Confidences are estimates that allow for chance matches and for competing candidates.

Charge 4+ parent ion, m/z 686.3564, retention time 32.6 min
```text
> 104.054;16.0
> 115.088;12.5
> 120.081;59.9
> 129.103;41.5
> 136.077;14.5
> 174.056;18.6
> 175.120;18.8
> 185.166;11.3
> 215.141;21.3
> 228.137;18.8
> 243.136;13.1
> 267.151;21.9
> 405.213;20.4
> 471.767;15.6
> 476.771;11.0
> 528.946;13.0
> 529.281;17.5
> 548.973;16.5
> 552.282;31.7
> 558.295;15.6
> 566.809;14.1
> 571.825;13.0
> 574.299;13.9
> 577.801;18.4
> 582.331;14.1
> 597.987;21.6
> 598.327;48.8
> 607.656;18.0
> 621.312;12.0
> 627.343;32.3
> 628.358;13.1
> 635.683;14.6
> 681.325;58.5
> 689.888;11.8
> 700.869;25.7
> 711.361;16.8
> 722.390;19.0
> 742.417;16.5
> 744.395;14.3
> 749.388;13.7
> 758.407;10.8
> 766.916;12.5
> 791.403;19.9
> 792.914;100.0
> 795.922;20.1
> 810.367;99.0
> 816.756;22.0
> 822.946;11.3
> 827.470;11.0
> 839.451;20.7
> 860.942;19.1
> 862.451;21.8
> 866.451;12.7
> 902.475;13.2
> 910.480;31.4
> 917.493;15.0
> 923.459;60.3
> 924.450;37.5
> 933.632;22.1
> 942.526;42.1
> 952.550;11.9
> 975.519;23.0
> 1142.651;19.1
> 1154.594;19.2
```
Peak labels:
175.120 → y1 +R
405.213 → y3 +TE
552.282 → y4 +F
681.325 → y5 +E
810.367 → y6 +E
923.459 → y7 +I
816.756 → y20^3
722.390 → b6
860.942 → b14^2
574.299 → b14^3
910.480 → b15^2 +V
267.151 → a2
104.054 → Imm-M
120.081 → Imm-F
Shortlist: {"FFDKALIEREKPDMVIEEFTER": "90%"}
Theoretical neutral mass: 2741.3735 Da
Explained intensity: 33%
Protein match: AlgX/AlgJ SGNH hydrolase-like domain-containing protein (C3Y92_10845, A0A4V0YQW2)
Protein positions: 360-381

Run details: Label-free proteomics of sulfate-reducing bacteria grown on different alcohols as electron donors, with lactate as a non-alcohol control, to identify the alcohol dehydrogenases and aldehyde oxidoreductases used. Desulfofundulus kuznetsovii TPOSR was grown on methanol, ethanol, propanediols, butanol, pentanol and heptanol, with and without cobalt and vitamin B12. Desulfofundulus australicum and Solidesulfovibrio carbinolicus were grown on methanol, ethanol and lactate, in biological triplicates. The sample: material: cells; genotype: wild type; treatment: electron donor: ethanol; dose: 20 mM; medium: sulfate basal medium with cobalt and vitamin B12; time: mid-exponential phase. The digestion used trypsin. Acquisition details: instrument Orbitrap Exploris 480, fragmentation HCD.